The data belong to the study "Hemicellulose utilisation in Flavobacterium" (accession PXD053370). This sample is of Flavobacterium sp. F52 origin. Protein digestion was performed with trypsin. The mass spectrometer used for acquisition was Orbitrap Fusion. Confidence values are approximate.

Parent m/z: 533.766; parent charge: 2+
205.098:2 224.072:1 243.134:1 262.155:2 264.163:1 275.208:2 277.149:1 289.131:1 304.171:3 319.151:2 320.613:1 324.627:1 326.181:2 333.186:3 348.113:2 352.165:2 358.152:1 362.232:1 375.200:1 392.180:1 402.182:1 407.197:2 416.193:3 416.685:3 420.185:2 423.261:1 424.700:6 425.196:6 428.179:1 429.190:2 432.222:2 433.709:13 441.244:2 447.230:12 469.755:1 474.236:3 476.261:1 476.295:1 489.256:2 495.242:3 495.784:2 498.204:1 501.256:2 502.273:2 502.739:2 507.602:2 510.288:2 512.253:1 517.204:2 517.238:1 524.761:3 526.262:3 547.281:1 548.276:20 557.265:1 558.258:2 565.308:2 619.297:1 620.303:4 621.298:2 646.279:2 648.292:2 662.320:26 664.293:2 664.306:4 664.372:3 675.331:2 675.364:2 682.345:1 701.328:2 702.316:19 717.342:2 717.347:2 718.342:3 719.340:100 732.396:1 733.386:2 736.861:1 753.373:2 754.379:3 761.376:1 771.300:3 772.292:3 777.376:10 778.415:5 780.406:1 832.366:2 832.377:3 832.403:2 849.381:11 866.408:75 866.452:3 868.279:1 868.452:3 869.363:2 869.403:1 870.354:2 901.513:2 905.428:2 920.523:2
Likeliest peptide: SLFGNTNASR (almost certain, 99%)
Mods: none; Calculated mass: 1065.5203 Da; Cleavages seen: 6 of 9; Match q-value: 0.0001; Precursor neutral mass: 1065.517 Da; Residues the ladder does not order: S1-L2, A8-R10
Matched peaks: 205.098 -> internal FG; 333.186 -> y3+; 420.185 -> internal FGNT; 424.700 -> y8-H2O++; 425.196 -> y8-NH3++; 432.222 -> internal LFGN; 433.709 -> y8++; 447.230 -> y4+; 524.761 -> precursor-H2O++; 548.276 -> y5+; 620.303 -> b6+; 662.320 -> y6+; 701.328 -> y7-H2O+; 702.316 -> y7-NH3+; 719.340 -> y7+; 849.381 -> y8-NH3+; 866.408 -> y8+